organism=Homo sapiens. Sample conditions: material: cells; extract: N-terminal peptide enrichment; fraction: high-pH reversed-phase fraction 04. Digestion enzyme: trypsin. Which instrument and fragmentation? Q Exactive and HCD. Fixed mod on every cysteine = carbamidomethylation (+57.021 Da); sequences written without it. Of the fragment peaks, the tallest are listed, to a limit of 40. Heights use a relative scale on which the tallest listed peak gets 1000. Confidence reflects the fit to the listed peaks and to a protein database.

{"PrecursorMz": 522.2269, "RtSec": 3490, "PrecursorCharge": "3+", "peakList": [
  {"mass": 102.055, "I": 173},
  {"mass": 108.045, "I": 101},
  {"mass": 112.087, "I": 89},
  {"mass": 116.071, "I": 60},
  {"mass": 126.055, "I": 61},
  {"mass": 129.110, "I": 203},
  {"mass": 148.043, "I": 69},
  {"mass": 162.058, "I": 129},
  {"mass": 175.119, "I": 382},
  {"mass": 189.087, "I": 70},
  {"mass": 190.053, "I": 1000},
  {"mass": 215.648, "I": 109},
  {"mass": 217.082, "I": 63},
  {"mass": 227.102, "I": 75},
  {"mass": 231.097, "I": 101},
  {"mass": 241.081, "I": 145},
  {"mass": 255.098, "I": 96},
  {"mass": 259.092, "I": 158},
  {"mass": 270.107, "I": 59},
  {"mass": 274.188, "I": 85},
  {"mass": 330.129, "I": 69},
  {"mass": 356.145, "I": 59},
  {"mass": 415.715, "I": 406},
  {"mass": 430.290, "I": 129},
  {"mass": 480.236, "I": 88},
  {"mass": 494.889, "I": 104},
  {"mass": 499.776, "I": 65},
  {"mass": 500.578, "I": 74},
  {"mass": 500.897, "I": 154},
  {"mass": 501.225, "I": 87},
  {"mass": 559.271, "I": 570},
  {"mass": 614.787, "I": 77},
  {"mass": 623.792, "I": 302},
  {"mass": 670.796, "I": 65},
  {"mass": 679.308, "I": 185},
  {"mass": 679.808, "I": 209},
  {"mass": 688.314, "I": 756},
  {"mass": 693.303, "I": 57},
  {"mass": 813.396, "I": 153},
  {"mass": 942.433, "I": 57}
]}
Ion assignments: {"102.055": "immonium E", "112.087": "immonium R-17", "162.058": "a1", "175.119": "y1", "189.087": "int(SE-28)", "190.053": "b1", "215.648": "y3^2", "217.082": "int(SE)", "231.097": "int(EE-28)", "241.081": "int(EE-18)", "255.098": "b2-64", "259.092": "int(EE)", "274.188": "y2", "330.129": "int(EEA)", "415.715": "y8^2", "430.290": "y3", "480.236": "y9^2", "500.897": "parent-64^3", "559.271": "y11^2", "614.787": "y12-18^2", "623.792": "y12^2", "679.308": "y13-18^2", "679.808": "y13-18^2 13C", "688.314": "y13^2", "813.396": "y8-17", "942.433": "y9-17"}
Possible peptides:
1) (+42.01)-M(+15.99)EEASEGGGNDRVR	confident
PTMs: acetylation on the N-terminus and oxidation on M1
Calculated monoisotopic mass: 1563.6583 Da
Cleavages seen: 8 of 13
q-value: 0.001
Order not fixed by the main ion series: A4-S5, G7-D11